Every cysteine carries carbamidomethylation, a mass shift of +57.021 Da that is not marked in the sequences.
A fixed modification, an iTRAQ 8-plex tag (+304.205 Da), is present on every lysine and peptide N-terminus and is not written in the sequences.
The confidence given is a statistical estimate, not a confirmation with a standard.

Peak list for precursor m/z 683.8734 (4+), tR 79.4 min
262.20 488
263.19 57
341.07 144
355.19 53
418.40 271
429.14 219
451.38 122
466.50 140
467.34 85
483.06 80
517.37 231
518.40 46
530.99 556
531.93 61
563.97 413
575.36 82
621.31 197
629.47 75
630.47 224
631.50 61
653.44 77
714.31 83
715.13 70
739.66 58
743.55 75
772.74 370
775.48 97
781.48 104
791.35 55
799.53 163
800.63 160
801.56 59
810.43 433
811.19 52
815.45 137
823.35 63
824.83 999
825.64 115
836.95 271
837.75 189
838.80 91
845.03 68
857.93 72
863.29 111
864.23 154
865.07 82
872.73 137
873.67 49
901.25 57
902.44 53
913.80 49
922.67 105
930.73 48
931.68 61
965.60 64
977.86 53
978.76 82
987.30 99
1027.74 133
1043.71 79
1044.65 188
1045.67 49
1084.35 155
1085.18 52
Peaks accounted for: y2 +SR (262.20) | y5 +LAE (575.36) | y7 +AE (775.48) | y8^2 +R (466.50) | y9^2 +E (530.99) | y12^3 +RTE (483.06) | y14^2 +LE (845.03) | y14^3 (563.97) | y16^3 +GD (621.31) | b1 +L (418.40) | b2 +V (517.37) | b3 +I (630.47) | b4 +I (743.55) | b5 +E (872.73) | b7 +GD (1044.65) | b12^2 (836.95) | b18^3 (781.48) | b19^3 +E (824.83) | b11^2 or y20^3 (772.74) | b2 13C (518.40) | b3 13C (631.50) | b5 13C (873.67) | b7 13C (1045.67)
Interpretation: LVIIEGDLERTEERAELAESR (prob. 0.99)
Error: -0.5 ppm
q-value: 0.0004
Source protein: Tropomyosin alpha-3 chain (Tpm3, Q63610)
Protein positions: 133-153
Neutral mass: 2731.464 Da
Stretches of unproven order: G6-D7, L8-E9, R10-E12, A15-E16, L17-A18, S20-R21

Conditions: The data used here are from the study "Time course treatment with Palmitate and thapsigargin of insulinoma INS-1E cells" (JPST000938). Organism(s): Rattus rattus. The sample: material: INS-1E insulinoma cells; strain: INS-1E. Digestion protease: trypsin. The measurements used LTQ Orbitrap Velos as the mass spectrometer and CID for fragmentation. Fragments were measured at unit resolution, so match them within 0.5 m/z.